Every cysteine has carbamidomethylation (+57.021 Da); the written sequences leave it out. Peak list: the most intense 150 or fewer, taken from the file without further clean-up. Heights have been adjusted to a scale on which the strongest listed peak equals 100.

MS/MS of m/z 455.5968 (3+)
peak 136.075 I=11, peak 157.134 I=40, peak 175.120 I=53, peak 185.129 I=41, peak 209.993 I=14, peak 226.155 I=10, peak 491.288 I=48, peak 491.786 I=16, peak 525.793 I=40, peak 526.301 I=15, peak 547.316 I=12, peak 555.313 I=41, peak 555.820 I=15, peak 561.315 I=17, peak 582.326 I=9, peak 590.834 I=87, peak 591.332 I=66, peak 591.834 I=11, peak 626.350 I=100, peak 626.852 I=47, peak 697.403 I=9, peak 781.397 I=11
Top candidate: LAAQGARPEAPKR
Conf.: very strong, 99%
Modified residues: none | Elemental formula: C58H101N21O17 | Protein match: Prolyl hydroxylase EGLN2 (EGLN2, Q96KS0) | Residues: 107-119 | Taxon: Homo sapiens
Peak identities:
- a2, 157.134
- y1, 175.120
- b2, 185.129
- int PK, 226.155
- y9(2+), 491.288
- y9(2+) M+1, 491.786
- y10(2+), 555.313
- y10(2+) M+1, 555.820
- y11-NH3(2+), 582.326
- y11(2+), 590.834
- y11(2+) M+1, 591.332
- y11(2+) M+2, 591.834
- y12(2+), 626.350
- y12(2+) M+1, 626.852
- y6, 697.403

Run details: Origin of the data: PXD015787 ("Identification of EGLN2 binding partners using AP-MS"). Biological source: Homo sapiens. The study seeks substrates of the prolyl hydroxylase EglN2 in triple negative breast cancer by trapping enzyme-substrate complexes with DMOG (plus hypoxia) treatment. GST-control or GST-EglN2 pull-downs from HIF-1α-depleted breast cancer cells, under normoxia or hypoxia + DMOG, were analysed by LC-MS/MS to find binding partners. Conditions of this sample: material: cell lysate GST pull-down; extract: GST affinity purification, tryptic peptides. Protein cleavage by trypsin. Setup: Q Exactive, HCD.